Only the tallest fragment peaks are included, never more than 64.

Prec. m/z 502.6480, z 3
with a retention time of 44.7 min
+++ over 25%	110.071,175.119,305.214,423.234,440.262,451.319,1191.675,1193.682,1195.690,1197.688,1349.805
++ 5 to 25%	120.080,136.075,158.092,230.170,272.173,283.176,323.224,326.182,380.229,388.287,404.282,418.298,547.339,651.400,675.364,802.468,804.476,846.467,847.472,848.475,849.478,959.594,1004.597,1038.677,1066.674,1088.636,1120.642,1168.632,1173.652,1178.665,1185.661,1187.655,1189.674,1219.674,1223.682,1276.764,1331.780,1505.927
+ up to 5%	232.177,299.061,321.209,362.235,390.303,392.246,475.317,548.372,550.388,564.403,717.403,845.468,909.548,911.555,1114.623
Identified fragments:
- 158.09: y1-NH3+
- 175.12: y1+
- 305.21: tag ion
- 326.18: y3-NH3+
- 390.30: a1+
- 418.30: b1+
- 423.23: y4-NH3+
- 440.26: y4+
- 547.34: b2+
- 959.59: y6+
- 1038.68: a4+
- 1066.67: b4+
- 1088.64: y7+
- 1505.93: precursor+
First choice: [+304.2071]-LESK[+304.2071]PPAR 99%
Mods: a TMTpro tag on the N-terminus and a TMTpro tag on K4
Molecular formula: C55[13C]14H118N14[15N]4O18
Mass error: -0.1 ppm
Matched intensity: 25%
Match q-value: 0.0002
Neutral mass: 1504.922 Da
Order not fixed by the main ion series: S3-K4, P5-A7

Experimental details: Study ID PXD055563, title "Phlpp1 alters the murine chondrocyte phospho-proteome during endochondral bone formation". Origin (species): Mus musculus. Digestion of the proteins employed trypsin. The mass spectrometer was Orbitrap Fusion Lumos.